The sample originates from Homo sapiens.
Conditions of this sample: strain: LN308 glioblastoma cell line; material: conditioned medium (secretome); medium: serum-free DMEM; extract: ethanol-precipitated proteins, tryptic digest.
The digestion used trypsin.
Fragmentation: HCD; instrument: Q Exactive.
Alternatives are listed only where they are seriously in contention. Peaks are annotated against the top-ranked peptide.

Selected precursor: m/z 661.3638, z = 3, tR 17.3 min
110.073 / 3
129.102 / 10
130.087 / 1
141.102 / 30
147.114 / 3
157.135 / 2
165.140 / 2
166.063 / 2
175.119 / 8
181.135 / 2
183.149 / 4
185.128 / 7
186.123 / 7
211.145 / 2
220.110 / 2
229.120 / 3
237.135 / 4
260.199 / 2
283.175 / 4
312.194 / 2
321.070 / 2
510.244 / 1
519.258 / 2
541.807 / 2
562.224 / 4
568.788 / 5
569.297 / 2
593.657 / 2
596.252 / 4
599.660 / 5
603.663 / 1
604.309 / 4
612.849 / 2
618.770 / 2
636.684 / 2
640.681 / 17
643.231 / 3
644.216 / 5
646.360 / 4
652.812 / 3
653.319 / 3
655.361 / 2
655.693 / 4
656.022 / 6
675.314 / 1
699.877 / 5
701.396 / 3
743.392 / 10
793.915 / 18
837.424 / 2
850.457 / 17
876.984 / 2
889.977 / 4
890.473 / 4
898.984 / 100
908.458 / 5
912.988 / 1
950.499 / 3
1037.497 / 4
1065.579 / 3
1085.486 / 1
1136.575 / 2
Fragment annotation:
175.12,y(1) +R
701.40,y(6)
541.81,y(9)(2+) +PQR
612.85,y(11)(2+) +AA
699.88,y(13)(2+) +SS
743.39,y(14)(2+) +S
793.92,y(15)(2+) +T
850.46,y(16)(2+) +L
898.98,y(17)(2+) +P
599.66,y(17)(3+)
283.18,b(2) +K(cam)P
1065.58,y(9)-17
889.98,y(17)-18(2+)
890.47,y(17)-17(2+)
655.36,p-18(3+)
655.69,p-17(3+)
183.15,int. PL-28
211.15,int. PL
312.19,int. PLT
656.02,p-17(3+) iso1
Ranking:
1) K(cam)PLTSSSAAPQRPISTQR (low)
2) (cam)-KPLTSSSAAPQRPISTQR (low)
Positional isomers that this scan does not fully resolve.
Protein match: Microtubule-associated protein RP/EB family member 1 (MAPRE1, Q15691); Protein positions: 151-168; Neutral mass: 1981.070 Da